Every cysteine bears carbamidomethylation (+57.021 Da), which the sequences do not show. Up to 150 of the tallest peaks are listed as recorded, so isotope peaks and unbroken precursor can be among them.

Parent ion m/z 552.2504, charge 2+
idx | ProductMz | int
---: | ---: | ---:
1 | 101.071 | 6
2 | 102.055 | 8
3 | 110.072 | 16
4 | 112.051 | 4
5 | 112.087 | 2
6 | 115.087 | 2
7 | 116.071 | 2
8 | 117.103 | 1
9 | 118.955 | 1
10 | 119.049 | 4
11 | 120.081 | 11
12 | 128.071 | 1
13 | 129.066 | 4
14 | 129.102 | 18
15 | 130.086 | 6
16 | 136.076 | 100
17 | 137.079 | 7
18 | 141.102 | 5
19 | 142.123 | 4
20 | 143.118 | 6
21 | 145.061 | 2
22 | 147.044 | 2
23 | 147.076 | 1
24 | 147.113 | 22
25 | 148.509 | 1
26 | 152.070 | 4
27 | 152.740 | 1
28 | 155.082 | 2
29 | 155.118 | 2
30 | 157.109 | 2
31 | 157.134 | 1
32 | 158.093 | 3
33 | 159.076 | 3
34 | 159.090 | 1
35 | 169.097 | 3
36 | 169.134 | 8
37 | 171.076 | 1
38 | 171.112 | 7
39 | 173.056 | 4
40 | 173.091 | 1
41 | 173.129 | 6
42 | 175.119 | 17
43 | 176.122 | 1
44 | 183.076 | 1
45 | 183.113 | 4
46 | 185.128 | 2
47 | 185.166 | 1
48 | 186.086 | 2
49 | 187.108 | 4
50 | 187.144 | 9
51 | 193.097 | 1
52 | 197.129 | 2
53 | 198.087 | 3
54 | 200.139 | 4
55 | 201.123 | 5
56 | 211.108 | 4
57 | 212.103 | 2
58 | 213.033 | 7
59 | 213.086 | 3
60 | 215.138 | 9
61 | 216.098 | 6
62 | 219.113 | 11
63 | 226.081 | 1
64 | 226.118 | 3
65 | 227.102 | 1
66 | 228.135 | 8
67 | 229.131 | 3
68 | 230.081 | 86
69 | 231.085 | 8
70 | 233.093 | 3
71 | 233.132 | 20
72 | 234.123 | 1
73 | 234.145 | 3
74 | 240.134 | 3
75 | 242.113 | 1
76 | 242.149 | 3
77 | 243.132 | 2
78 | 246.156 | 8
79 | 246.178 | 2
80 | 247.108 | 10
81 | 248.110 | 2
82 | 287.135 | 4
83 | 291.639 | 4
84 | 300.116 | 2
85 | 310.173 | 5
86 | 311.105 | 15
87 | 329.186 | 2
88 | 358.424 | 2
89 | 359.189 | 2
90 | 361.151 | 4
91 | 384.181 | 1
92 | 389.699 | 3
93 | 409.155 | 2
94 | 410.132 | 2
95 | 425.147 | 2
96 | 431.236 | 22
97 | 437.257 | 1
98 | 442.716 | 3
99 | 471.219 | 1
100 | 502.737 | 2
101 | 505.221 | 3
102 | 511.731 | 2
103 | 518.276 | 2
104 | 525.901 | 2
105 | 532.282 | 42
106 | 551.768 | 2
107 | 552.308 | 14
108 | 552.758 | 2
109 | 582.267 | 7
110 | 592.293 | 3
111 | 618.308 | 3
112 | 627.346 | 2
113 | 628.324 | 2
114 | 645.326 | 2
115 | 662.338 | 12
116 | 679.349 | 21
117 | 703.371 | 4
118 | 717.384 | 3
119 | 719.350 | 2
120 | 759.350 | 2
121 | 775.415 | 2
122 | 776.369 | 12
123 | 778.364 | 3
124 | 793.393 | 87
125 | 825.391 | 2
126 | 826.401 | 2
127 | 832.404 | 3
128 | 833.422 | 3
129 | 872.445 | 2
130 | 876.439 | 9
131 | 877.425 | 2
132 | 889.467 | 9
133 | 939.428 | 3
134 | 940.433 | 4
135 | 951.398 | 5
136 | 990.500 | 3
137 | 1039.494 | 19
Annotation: 175.12 y1 +R, 246.16 y2 +A, 431.24 y4 +GQ, 532.28 y5 +T, 679.35 y6 +F, 793.39 y7 +N, 940.43 y8 +M[+15.9949], 311.11 b2 +YM[+15.9949], 425.15 b3 +N, 157.11 y1-H2O, 158.09 y1-NH3, 229.13 y2-NH3, 776.37 y7-NH3, 247.11 b2-CH4SO, 361.15 b3-CH4SO, 159.08 int(TG), 186.09 int(GQ), 287.14 int(TGQ), 409.16 int(M[+15.9949]NF), 101.07 immonium Q, 112.09 immonium R-NH3, 120.08 immonium F, 136.08 immonium Y, 137.08 immonium Y 13C, 176.12 y1 13C, 248.11 b2-CH4SO 13C
Interpretation: YM[+15.9949]NFTGQAR
ID confidence: firm
PTMs: oxidation on M2
Theoretical neutral mass: 1102.4866 Da
Matched intensity: 42%
Cleavages seen: 7 of 8
Protein: Galectin (lgals1l1, F1QGM0)
Protein positions: 119-127
Measured neutral mass: 1102.486 Da

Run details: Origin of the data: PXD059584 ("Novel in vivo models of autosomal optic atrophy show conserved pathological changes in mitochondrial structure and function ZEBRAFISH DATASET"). The sample originates from Danio rerio. Recorded for this sample: material: larval heads. Proteolytic enzyme: trypsin. For these measurements the instrument was Q Exactive. These are deconvoluted peaks, so an ion of higher charge, the precursor included, can appear at its 1+ m/z.